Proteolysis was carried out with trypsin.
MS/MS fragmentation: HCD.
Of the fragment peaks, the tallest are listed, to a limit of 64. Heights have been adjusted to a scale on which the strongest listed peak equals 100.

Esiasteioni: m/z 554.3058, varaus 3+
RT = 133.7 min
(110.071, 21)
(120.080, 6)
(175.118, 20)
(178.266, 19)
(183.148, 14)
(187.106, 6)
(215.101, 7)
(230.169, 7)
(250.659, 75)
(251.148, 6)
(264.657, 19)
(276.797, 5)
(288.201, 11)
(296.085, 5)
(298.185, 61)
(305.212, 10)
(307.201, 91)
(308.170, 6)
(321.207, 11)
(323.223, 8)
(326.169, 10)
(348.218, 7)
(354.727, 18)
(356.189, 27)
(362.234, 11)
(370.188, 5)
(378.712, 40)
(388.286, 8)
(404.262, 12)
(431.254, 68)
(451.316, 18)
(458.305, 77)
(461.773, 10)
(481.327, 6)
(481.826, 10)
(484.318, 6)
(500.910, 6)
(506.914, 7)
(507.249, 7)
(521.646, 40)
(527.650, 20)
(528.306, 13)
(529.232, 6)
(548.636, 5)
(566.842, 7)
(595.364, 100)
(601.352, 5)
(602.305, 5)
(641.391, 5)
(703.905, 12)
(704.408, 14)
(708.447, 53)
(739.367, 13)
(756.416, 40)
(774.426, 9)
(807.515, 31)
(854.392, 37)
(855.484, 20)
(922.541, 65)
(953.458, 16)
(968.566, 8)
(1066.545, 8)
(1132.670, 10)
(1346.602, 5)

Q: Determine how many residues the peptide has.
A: 12 residues in total.

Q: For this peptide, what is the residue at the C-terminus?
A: R, that is, arginine.

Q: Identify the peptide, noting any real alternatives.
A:
#1 [TMTpro]-GS[Phospho]PIDVLHGLIR (99%)

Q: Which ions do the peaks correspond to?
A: imm(H) = 110.071, y1 = 175.118, DV-CO internal = 187.106, DV internal = 215.101, LH internal = 251.148, y2 = 288.201, y5^2 = 298.185, cleaved tag = 305.212, LHG internal = 308.170, PID internal = 326.169, y6^2 = 354.727, b1 = 362.234, y7^2 = 404.262, b2-H3PO4 = 431.254, y4 = 458.305, y8^2 = 461.773, p-H3PO4^3 = 521.646, b3-H3PO4 = 528.306, b2 = 529.232, y10^2 = 566.842, y5 = 595.364, y11-H3PO4^2 = 601.352, b8^2 = 602.305, b4-H3PO4 = 641.391, y6 = 708.447, b4 = 739.367, b5-H3PO4 = 756.416, y7 = 807.515, b5 = 854.392, b6-H3PO4 = 855.484, y8 = 922.541, b6 = 953.458, b7-H3PO4 = 968.566, b7 = 1066.545, y10 = 1132.670

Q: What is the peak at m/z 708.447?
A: Identity of m/z 708.447: y6 - the last 6 residues (LHGLIR), charge 1+.

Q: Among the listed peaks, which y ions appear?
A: y1, y2, y4, y5, y6, y7, y8 and y10.

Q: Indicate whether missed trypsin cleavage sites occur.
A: The peptide contains none.